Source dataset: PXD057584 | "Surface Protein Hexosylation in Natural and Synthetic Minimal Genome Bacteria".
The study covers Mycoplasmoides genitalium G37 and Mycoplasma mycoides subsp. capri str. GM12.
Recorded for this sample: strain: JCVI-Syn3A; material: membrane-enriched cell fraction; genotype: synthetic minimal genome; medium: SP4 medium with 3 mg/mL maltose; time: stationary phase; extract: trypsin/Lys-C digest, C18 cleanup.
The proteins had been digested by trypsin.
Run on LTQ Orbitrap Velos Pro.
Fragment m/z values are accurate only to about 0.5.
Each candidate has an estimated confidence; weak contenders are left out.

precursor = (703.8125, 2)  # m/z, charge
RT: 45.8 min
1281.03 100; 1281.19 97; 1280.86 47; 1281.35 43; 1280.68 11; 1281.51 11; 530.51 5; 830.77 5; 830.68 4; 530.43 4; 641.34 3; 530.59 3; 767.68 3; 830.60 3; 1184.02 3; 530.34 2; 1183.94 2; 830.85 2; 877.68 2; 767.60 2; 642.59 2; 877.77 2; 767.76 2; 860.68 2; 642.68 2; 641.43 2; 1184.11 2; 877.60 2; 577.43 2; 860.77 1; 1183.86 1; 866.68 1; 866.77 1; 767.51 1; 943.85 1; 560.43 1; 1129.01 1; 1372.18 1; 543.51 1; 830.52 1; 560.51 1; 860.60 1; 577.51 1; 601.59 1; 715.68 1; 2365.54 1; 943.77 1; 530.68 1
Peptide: DYANIDNAPEER (90%)
PTMs: none; Precursor mass error: -0.4 ppm; Intensity explained: 3%; Backbone bonds with an ion: 3 of 11; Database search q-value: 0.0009; Source protein: Elongation factor Tu (tuf, Q6MU81); Position in protein: 46-57; Order not shown by the fragments: D1-I5, D6-N7, P9-R12
Interpreted peaks: 530.51 is y4, 601.59 is y5, 830.77 is y7, 877.68 is b8